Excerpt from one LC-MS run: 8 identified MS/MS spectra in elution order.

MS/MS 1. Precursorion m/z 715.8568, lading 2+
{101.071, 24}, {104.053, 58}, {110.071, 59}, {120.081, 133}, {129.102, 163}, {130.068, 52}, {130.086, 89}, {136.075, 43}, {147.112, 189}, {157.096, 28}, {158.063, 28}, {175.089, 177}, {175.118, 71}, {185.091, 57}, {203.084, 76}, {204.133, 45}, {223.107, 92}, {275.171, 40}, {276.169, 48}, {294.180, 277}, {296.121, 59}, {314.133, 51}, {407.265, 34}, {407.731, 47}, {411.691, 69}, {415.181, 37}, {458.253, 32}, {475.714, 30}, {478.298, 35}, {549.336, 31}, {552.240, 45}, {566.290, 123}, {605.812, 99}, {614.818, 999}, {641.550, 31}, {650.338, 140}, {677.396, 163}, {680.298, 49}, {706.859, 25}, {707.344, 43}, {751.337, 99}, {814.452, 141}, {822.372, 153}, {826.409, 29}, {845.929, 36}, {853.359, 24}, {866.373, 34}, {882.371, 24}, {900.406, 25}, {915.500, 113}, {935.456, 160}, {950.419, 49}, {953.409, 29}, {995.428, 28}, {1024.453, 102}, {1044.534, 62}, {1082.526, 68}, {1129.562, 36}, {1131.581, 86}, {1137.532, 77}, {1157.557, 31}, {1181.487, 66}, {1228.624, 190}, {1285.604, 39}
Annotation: 147.112 = y1 +K | 294.180 = y2 +F | 407.265 = y3 +I | 478.298 = y4 +A | 549.336 = y5 +A | 677.396 = y7 +GA | 814.452 = y8 +H | 407.731 = y8^2+ | 915.500 = y9 +T | 458.253 = y9^2+ | 1044.534 = y10 +E | 1131.581 = y11 +S | 566.290 = y11^2+ | 1228.624 = y12 +P | 614.818 = y12^2+ | 650.338 = y13^2+ +A | 203.084 = b2 +MA | 882.371 = b9 | 953.409 = b10 +A | 1024.453 = b11 +A | 1137.532 = b12 +I | 129.102 = y1-H2O | 130.086 = y1-NH3 | 276.169 = y2-H2O | 605.812 = y12-H2O^2+ | 175.089 = a2 | 706.859 = precursor-H2O^2+ | 707.344 = precursor-NH3^2+ | 157.096 = int(PS-CO) | 185.091 = int(PS) | 296.121 = int(PSE-H2O) | 314.133 = int(PSE) | 415.181 = int(PSET) | 552.240 = int(PSETH) | 104.053 = M immonium | 110.071 = H immonium | 120.081 = F immonium
Top candidate: MAPSETHGAAAIFK
Confidence: almost certain, 99%
Close rivals: none
Mods: none; Bond coverage: 12 of 13

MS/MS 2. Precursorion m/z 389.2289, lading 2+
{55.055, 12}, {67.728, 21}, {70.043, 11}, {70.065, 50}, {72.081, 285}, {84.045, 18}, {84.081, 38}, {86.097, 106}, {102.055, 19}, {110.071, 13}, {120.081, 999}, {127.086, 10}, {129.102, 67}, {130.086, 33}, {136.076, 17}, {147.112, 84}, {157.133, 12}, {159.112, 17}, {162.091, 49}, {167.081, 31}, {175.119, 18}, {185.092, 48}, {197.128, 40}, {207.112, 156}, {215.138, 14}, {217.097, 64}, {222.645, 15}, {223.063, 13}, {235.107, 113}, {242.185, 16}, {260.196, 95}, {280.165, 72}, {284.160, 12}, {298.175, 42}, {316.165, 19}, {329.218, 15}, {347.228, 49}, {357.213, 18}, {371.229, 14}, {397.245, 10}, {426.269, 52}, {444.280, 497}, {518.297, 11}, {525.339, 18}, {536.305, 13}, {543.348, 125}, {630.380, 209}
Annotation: 147.112 = y1 +K | 260.196 = y2 +L | 347.228 = y3 +S | 444.280 = y4 +P | 222.645 = y4^2+ | 543.348 = y5 +V | 630.380 = y6 +S | 235.107 = b2 +FS | 129.102 = y1-H2O | 130.086 = y1-NH3 | 242.185 = y2-H2O | 329.218 = y3-H2O | 426.269 = y4-H2O | 525.339 = y5-H2O | 217.097 = b2-H2O | 316.165 = b3-H2O | 207.112 = a2 | 167.081 = int(PS-H2O) | 185.092 = int(PS) | 197.128 = int(VP) | 280.165 = int(PSL-H2O) | 284.160 = int(SVP) | 298.175 = int(PSL) | 397.245 = int(VPSL) | 70.065 = P immonium | 72.081 = V immonium | 84.081 = K-NH3 immonium | 86.097 = L/I immonium | 120.081 = F immonium
Top candidate: FSVPSLK
Confidence: almost certain, 99%
Close rivals: none
Mods: none; Bond coverage: 6 of 6

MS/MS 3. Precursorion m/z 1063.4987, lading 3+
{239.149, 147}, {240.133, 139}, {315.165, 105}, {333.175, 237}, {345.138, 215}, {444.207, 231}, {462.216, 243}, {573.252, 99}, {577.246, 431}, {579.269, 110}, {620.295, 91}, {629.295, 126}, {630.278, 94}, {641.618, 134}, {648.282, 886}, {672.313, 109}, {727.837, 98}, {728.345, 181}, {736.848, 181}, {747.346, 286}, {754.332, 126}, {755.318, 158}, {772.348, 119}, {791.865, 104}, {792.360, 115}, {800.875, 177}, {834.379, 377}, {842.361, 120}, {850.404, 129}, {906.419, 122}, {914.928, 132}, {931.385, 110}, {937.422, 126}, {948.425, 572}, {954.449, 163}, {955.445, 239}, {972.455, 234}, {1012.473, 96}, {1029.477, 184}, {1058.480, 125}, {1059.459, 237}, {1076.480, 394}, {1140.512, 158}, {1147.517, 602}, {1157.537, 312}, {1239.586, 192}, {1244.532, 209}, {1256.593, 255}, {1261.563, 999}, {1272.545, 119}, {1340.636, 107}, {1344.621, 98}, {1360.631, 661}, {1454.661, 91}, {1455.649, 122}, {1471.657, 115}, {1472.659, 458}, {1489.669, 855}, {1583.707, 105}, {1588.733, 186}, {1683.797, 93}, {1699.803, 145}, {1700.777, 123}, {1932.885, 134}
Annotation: 333.175 = y3 +EGK | 462.216 = y4 +E | 577.246 = y5 +D | 648.282 = y6 +A | 747.346 = y7 +V | 834.379 = y8 +S | 948.425 = y9 +N | 1076.480 = y10 +Q | 1147.517 = y11 +A | 1261.563 = y12 +N | 1360.631 = y13 +V | 1489.669 = y14 +E | 1588.733 = y15 +V | 1932.885 = y18 +TDQ | 772.348 = b6 | 972.455 = b8 +SL | 1029.477 = b9 +G | 1157.537 = b10 +Q | 579.269 = b10^2+ | 1256.593 = b11 +V | 1472.659 = b13 +TD | 736.848 = b13^2+ | 800.875 = b14^2+ +Q | 1699.803 = b15 +V | 850.404 = b15^2+ | 914.928 = b16^2+ +E | 315.165 = y3-H2O | 444.207 = y4-H2O | 630.278 = y6-H2O | 931.385 = y9-NH3 | 1058.480 = y10-H2O | 1059.459 = y10-NH3 | 1244.532 = y12-NH3 | 672.313 = y13-NH3^2+ | 1471.657 = y14-H2O | 239.149 = b2-H2O | 240.133 = b2-NH3 | 754.332 = b6-H2O | 755.318 = b6-NH3 | 842.361 = b7-NH3 | 954.449 = b8-H2O | 955.445 = b8-NH3 | 1140.512 = b10-NH3 | 1239.586 = b11-NH3 | 620.295 = b11-NH3^2+ | 1340.636 = b12-NH3 | 1454.661 = b13-H2O | 1455.649 = b13-NH3 | 727.837 = b13-H2O^2+ | 1583.707 = b14-NH3 | 791.865 = b14-H2O^2+ | 792.360 = b14-NH3^2+ | 906.419 = b16-NH3^2+ | 345.138 = int(TDQ)
Top candidate: QKQEEESLGQVTDQVEVNAQNSVADEEGK
Confidence: almost certain, 99%
Close rivals: none
Mods: none; Bond coverage: 19 of 28

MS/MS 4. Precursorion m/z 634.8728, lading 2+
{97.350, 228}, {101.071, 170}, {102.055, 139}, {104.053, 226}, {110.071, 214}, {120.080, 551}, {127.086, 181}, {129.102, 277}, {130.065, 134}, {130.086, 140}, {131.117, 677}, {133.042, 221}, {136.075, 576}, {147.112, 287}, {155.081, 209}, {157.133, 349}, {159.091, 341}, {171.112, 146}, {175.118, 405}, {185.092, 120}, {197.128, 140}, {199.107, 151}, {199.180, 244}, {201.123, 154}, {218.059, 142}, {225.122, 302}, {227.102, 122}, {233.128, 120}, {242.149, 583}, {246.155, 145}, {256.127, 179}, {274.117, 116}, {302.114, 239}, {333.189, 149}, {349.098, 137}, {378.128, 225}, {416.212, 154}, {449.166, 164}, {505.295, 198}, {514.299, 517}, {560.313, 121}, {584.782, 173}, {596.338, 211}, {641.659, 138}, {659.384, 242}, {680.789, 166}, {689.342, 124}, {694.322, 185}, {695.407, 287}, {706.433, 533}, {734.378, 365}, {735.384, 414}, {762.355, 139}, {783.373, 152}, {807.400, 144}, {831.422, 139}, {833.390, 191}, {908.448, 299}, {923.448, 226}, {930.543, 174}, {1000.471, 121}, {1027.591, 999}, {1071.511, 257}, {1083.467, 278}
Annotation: 147.112 = y1 +K | 333.189 = y2 +W | 560.313 = y4 +QV | 659.384 = y5 +V | 930.543 = y8 +GTI | 1027.591 = y9 +P | 514.299 = y9^2+ | 242.149 = b2 +LQ | 129.102 = y1-H2O | 130.086 = y1-NH3 | 505.295 = y9-H2O^2+ | 225.122 = b2-NH3 | 256.127 = int(PGT) | 596.338 = int(PGTIVQ) | 101.071 = Q immonium | 159.091 = W immonium
Top candidate: LQPGTIVQVWK
Confidence: almost certain, 99%
Close rivals: none
Mods: none; Bond coverage: 6 of 10
Probable second peptide in the scan: TPYTIMFGPDK (2+), giving 199.107 = b2 | 416.212 = y4 | 694.322 = y6 | 807.400 = y7 | 908.448 = y8 | 1071.511 = y9

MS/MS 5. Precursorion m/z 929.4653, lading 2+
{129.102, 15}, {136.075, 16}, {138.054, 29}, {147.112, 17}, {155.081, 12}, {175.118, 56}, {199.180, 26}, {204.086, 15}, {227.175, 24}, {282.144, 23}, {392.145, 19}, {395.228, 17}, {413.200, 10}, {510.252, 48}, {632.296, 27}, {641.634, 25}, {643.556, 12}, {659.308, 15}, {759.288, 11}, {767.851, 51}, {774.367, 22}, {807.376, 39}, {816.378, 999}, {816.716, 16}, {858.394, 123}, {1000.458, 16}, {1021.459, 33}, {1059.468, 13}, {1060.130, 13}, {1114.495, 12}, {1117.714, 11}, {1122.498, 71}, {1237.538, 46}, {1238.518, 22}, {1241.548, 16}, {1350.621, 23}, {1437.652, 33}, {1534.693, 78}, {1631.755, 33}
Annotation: 175.118 = y1 +R | 632.296 = y6 | 858.394 = y8 +PE | 1021.459 = y9 +Y | 1122.498 = y10 +T | 1237.538 = y11 +D | 1350.621 = y12 +L | 1437.652 = y13 +S | 1534.693 = y14 +P | 767.851 = y14^2+ | 1631.755 = y15 +P | 816.378 = y15^2+ | 227.175 = b2 +LL | 807.376 = y15-H2O^2+ | 199.180 = a2 | 282.144 = int(PPS) | 395.228 = int(LPPS) | 413.200 = int(PSLD) | 510.252 = int(PPSLD) | 136.075 = Y immonium
Top candidate: LLPPSLDTYPEGGEVDR
Confidence: almost certain, 99%
Close rivals: none
Mods: none; Bond coverage: 10 of 16

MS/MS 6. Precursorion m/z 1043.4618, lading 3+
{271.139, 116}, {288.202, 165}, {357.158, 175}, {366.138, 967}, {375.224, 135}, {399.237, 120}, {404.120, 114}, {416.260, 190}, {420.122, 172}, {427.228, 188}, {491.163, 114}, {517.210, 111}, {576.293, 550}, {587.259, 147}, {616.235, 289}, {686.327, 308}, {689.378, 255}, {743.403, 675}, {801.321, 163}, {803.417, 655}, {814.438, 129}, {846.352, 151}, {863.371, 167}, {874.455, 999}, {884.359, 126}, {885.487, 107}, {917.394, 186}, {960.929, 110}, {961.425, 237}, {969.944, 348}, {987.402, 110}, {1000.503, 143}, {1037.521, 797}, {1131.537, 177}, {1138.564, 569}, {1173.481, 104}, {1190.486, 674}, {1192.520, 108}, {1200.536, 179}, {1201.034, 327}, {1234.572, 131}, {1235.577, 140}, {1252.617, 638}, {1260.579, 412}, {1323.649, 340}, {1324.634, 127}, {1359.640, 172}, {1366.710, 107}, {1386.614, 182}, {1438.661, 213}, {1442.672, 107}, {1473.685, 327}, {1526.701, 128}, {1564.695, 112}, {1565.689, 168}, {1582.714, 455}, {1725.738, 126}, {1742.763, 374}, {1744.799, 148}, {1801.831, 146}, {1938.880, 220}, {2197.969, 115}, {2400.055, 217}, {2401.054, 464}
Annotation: 288.202 = y2 +LR | 416.260 = y3 +Q | 576.293 = y4 +C(cam) | 689.378 = y5 +L | 803.417 = y6 +N | 874.455 = y7 +A | 1037.521 = y8 +Y | 1138.564 = y9 +T | 1252.617 = y10 +N | 1323.649 = y11 +A | 1438.661 = y12 +D | 1582.714 = y14 +GS | 1742.763 = y15 +C(cam) | 1938.880 = y17 +PV | 969.944 = y17^2+ | 271.139 = b3 +AQA | 427.228 = b5 +GV | 587.259 = b6 +C(cam) | 686.327 = b7 +V | 846.352 = b8 +C(cam) | 917.394 = b9 +A | 1190.486 = b12 +SGE | 1386.614 = b14 +PV | 399.237 = y3-NH3 | 1235.577 = y10-NH3 | 1564.695 = y14-H2O | 1565.689 = y14-NH3 | 1725.738 = y15-NH3 | 863.371 = y15-NH3^2+ | 960.929 = y17-H2O^2+ | 961.425 = y17-NH3^2+ | 987.402 = b10-NH3 | 1173.481 = b12-NH3 | 357.158 = int(PVC(cam)) | 616.235 = int(PVC(cam)GSD)
Top candidate: AQAGVC(cam)VC(cam)ASGEPVC(cam)GSDANTYANLC(cam)QLR
Confidence: almost certain, 99%
Close rivals: none
Mods: carbamidomethylation on C6, carbamidomethylation on C8, carbamidomethylation on C15 and carbamidomethylation on C26; Bond coverage: 20 of 28

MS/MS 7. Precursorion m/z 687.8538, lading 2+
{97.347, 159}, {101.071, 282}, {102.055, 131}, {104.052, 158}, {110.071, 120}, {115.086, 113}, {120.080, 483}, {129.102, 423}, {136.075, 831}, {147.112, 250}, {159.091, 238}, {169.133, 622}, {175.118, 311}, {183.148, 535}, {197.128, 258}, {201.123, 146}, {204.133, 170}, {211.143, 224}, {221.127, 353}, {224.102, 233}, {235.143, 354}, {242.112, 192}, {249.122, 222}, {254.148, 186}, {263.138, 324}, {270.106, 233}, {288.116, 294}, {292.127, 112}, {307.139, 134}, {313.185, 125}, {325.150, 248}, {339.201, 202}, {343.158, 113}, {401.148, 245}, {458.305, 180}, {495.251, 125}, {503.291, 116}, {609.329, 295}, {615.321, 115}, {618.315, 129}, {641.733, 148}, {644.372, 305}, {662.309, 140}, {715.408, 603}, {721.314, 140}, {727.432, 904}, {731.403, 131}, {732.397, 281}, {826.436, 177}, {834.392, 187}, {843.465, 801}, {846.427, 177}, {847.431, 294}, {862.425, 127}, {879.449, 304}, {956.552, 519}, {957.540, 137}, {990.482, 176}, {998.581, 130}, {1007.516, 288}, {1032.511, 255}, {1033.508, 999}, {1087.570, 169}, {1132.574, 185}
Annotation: 175.118 = y1 +R | 458.305 = y4 +AVL | 644.372 = y6 +AD | 715.408 = y7 +A | 843.465 = y8 +Q | 956.552 = y9 +L | 288.116 = b3 +EGT | 826.436 = y8-NH3 | 270.106 = b3-H2O | 401.148 = b4-H2O | 102.055 = a1 | 313.185 = int(LQA) | 101.071 = Q immonium | 104.052 = M immonium
Top candidate: EGTMLQAADAVLR
Confidence: almost certain, 99%
Close rivals: none
Mods: none; Bond coverage: 7 of 12

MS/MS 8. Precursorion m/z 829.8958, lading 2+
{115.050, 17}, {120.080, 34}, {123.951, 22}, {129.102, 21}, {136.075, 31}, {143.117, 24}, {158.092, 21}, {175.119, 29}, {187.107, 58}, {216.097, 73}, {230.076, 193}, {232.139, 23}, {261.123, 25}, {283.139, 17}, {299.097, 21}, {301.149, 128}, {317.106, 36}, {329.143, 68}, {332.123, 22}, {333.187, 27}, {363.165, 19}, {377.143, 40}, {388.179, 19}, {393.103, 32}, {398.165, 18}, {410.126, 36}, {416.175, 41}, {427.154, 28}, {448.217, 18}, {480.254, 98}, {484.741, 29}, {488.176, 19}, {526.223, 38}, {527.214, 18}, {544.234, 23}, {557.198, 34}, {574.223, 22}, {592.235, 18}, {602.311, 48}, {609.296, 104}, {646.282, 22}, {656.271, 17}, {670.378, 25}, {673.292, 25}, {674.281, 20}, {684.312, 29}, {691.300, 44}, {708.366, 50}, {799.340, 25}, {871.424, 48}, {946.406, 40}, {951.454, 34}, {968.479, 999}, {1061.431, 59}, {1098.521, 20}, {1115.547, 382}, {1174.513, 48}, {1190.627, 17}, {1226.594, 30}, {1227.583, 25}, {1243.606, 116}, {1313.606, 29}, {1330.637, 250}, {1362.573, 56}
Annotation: 175.119 = y1 +R | 232.139 = y2 +G | 333.187 = y3 +T | 480.254 = y4 +F | 609.296 = y5 +E | 708.366 = y6 +V | 871.424 = y7 +Y | 968.479 = y8 +P | 484.741 = y8^2+ | 1115.547 = y9 +F | 1243.606 = y10 +Q | 1330.637 = y11 +S | 115.050 = b2 +GG | 230.076 = b3 +D | 329.143 = b4 +V | 416.175 = b5 +S | 544.234 = b6 +Q | 691.300 = b7 +F | 158.092 = y1-NH3 | 951.454 = y8-NH3 | 1098.521 = y9-NH3 | 1313.606 = y11-NH3 | 398.165 = b5-H2O | 526.223 = b6-H2O | 673.292 = b7-H2O | 674.281 = b7-NH3 | 301.149 = a4 | 388.179 = a5 | 187.107 = int(VS) | 216.097 = int(SQ) | 261.123 = int(PY) | 363.165 = int(SQF) | 120.080 = F immonium | 136.075 = Y immonium
Top candidate: GGDVSQFPYVEFTGR
Confidence: almost certain, 99%
Close rivals: none
Mods: none; Bond coverage: 13 of 14

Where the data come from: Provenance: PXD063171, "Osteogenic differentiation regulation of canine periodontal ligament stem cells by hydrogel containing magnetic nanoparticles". The biological material was derived from Canis lupus lupus. Sample conditions: material: periodontal ligament stem cells. Proteins were digested with trypsin. Data acquired on Q Exactive.